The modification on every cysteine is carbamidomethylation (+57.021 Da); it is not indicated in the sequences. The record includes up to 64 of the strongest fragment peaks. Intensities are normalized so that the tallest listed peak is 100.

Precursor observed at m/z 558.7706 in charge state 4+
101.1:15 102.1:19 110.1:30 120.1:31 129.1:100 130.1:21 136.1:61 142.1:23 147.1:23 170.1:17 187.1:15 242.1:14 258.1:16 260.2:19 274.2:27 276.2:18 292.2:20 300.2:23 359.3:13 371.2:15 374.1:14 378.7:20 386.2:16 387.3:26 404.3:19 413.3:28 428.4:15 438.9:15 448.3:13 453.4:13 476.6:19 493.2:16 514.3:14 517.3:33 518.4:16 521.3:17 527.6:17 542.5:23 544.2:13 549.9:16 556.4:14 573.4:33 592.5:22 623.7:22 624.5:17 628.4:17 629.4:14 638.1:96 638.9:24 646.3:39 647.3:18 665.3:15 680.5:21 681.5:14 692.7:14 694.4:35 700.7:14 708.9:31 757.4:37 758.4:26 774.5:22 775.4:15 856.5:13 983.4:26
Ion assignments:
110.1: immonium H
129.1: y1-H2O
136.1: immonium Y
147.1: y1
258.1: y2-H2O
274.2: b2-H2O
276.2: y2
292.2: b2
386.2: y3-H2O
404.3: y3
493.2: b8²⁺
517.3: y4
544.2: y9²⁺
573.4: b9²⁺
638.1: b10²⁺
646.3: y5
647.3: y5 M+1
694.4: b11²⁺
757.4: y6-NH3
774.5: y6
Leading candidate: YKALEQHDCEIAQEIQEK
Confidence: confident
Elemental formula: C95H150N26O34S
Mass error: +0.2 ppm
Explained intensity: 45%
Bond coverage: 11 of 17
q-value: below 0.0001
Protein: Coiled-coil domain-containing protein 50 (Ccdc50, Q810U5)
Location: 77-94
Neutral mass: 2231.053 Da

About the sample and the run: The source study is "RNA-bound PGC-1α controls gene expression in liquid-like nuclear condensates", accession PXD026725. Derived from Mus musculus. The digesting enzyme was trypsin. Fragment m/z values are accurate only to about 0.5.